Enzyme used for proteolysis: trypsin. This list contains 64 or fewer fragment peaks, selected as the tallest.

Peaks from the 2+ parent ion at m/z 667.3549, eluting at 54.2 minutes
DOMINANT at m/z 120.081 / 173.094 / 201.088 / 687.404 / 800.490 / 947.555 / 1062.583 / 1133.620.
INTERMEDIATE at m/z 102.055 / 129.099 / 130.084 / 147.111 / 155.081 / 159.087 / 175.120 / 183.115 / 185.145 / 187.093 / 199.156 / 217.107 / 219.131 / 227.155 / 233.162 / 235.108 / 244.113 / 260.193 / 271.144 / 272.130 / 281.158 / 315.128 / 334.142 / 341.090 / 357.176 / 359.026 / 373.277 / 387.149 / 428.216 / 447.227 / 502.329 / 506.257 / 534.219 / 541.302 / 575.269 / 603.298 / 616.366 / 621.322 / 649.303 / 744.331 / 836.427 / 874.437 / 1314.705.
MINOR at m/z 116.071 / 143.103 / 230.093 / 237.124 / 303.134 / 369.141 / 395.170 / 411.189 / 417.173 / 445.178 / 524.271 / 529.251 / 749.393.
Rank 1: AEADFLANELLK, secure
Formula: C60H96N14O20 | Intensity explained: 70% | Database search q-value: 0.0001
Annotation:
m/z 147.111: y1
m/z 260.193: y2
m/z 373.277: y3
m/z 502.329: y4
m/z 616.366: y5
m/z 687.404: y6
m/z 800.490: y7
m/z 947.555: y8
m/z 1062.583: y9
m/z 1133.620: y10
m/z 201.088: b2
m/z 387.149: b4
m/z 534.219: b5
m/z 130.084: y1-NH3
m/z 369.141: b4-H2O
m/z 173.094: a2
m/z 315.128: internal-ANE
m/z 334.142: internal-ADF
m/z 357.176: internal-NEL
m/z 428.216: internal-LANE
m/z 447.227: internal-ADFL
m/z 102.055: immonium E
m/z 120.081: immonium F